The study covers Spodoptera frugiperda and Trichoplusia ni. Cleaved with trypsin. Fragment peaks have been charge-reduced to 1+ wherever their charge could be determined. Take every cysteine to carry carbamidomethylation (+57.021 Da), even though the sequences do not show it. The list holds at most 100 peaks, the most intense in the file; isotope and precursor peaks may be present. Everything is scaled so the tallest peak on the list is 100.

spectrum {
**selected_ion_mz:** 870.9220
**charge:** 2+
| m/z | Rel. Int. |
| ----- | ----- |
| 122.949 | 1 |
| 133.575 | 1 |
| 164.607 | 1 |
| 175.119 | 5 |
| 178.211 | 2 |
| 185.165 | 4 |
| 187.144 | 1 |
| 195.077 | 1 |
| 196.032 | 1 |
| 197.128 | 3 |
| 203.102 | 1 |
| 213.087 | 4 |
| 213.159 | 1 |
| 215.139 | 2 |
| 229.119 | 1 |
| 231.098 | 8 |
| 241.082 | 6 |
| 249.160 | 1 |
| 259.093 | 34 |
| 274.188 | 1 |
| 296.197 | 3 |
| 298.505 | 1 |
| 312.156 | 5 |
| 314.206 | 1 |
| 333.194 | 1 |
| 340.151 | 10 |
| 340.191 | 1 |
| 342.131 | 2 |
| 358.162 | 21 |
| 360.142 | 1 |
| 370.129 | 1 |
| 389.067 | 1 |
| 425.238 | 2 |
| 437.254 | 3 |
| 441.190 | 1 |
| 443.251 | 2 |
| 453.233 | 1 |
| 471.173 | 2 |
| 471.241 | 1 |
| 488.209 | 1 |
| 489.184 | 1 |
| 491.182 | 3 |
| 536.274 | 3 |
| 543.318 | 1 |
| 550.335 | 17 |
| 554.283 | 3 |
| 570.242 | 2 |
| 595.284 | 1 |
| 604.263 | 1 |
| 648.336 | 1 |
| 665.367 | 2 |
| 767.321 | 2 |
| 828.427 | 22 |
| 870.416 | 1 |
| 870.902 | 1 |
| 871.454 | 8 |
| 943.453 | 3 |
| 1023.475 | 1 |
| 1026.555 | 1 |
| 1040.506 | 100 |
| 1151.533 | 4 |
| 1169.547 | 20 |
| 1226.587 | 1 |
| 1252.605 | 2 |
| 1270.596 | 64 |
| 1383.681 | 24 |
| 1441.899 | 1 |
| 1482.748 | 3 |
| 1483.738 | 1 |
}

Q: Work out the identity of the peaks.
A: 1040.506 y8; 1270.596 y10; 259.093 b2; 1383.681 y11; 828.427 y6; 358.162 b3; 1169.547 y9; 550.335 y4; 340.151 b3-H2O; 231.098 a2; 241.082 b2-H2O; 175.119 y1; 1151.533 y9-H2O; 185.165 internal VI-CO; 213.087 internal PD; 1482.748 y12; 491.182 internal PDYD; 437.254 y3; 554.283 b5-H2O; 197.128 internal IT-H2O; 943.453 y7; 296.197 internal VIT-H2O; 215.139 internal IT; 342.131 internal EPD; 443.251 a4; 665.367 y5; 767.321 internal PDYDLY; 604.263 internal PDYDL; 1023.475 y8-NH3; 213.159 internal VI; 453.233 b4-H2O; 229.119 internal EV; 314.206 internal VIT; 274.188 y2; 648.336 y5-NH3; 471.241 b4; 187.144 internal IT-CO

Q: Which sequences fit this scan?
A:
1) EEVITEPDYDLYVR	0.99

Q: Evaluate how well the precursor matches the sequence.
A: The error is +2.3 ppm, given a calculated m/z of 870.9200.

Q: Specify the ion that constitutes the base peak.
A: That's y8 at m/z 1040.506, in other words the last 8 residues (PDYDLYVR), charge 1+.

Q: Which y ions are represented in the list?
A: y1, y2, y3, y4, y5, y6, y7, y8, y9, y10, y11 and y12.